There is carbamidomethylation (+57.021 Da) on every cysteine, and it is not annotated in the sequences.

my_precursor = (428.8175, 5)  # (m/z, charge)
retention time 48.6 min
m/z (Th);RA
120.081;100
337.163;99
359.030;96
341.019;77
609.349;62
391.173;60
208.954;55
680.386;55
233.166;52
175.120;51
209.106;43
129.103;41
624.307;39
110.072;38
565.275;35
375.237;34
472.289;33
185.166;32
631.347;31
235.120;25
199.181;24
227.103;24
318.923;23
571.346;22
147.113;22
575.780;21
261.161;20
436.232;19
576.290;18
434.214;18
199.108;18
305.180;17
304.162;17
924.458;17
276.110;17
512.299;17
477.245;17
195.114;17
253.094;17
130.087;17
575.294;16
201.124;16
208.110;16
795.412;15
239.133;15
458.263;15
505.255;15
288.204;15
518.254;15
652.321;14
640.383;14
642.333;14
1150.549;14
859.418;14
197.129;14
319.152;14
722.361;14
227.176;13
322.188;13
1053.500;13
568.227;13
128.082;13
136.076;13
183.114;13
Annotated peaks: 110.072 is imm H; 120.081 is imm F; 175.120 is y1+; 183.114 is internal SL-H2O; 195.114 is internal PP; 199.108 is internal PE-CO; 201.124 is internal SL; 209.106 is b2+; 227.103 is internal PE; 233.166 is internal FL-CO; 235.120 is internal PH; 261.161 is internal FL; 288.204 is y2+; 305.180 is y5++; 319.152 is b3-H2O+; 337.163 is b3+; 375.237 is y3+; 434.214 is b4+; 505.255 is b5+; 512.299 is y4+; 518.254 is y9-H2O++; 568.227 is internal PPEED; 575.780 is y10++; 609.349 is y5+; 624.307 is y11++; 652.321 is b6+; 680.386 is y6+; 795.412 is y7+; 924.458 is y8+; 1053.500 is y9+; 1150.549 is y10+
Suggested sequence: AHQPAFLQPPEEDAPHSLR - very strong
Theoretical neutral mass: 2139.0498 Da
Cleavages seen: 16 of 18
Source protein: Interleukin-1 receptor-associated kinase-like 2 (IRAK2, O43187)
Protein's organism: Homo sapiens
Residues the ladder does not order: A1-H2, L7-Q8

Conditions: Sample origin: Homo sapiens. enzyme=trypsin. Ions fragmented via HCD.